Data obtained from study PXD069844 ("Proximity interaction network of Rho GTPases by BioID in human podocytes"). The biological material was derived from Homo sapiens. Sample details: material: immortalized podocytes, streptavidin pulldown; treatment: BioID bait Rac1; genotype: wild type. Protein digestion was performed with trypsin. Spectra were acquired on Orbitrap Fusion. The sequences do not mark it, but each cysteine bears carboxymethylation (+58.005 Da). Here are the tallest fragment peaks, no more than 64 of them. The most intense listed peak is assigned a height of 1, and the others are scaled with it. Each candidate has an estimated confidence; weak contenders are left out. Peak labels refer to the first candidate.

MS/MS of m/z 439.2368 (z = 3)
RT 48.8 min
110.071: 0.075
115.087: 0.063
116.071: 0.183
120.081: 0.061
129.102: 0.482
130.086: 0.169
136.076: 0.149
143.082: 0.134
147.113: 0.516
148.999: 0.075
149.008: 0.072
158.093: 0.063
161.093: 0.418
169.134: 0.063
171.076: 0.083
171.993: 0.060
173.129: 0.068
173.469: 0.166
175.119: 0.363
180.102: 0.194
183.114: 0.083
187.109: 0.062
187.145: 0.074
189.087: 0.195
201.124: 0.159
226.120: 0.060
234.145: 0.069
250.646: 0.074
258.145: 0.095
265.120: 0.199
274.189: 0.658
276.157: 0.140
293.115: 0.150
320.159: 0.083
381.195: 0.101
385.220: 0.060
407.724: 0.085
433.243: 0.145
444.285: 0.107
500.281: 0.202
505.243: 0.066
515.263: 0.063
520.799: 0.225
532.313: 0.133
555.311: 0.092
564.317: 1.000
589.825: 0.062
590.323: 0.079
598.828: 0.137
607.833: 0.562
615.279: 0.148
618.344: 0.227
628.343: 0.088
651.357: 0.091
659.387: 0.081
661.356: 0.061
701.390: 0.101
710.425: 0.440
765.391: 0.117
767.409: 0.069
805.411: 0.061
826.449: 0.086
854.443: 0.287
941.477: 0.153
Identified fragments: 175.119: y1 +R, 274.189: y2 +V, 500.281: y4 +PE, 250.646: y4 2+, 710.425: y6 +PL, 520.799: y9 2+ +SSR, 564.317: y10 2+ +S, 607.833: y11 2+ +S, 189.087: b2 +TS, 158.093: y1-NH3, 385.220: y3-H2O, 555.311: y10-H2O 2+, 598.828: y11-H2O 2+, 171.076: b2-H2O, 161.093: a2, 433.243: prec-H2O 3+
Possible peptides: {"TSSSSRPLPEVR": "99%"}
Modified residues: none; Error: -0.5 ppm; Cleavages seen: 7 of 11; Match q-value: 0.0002; Protein's organism: Homo sapiens; Precursor neutral mass: 1314.689 Da; Order not shown by the fragments: S4-R6, P7-L8, P9-E10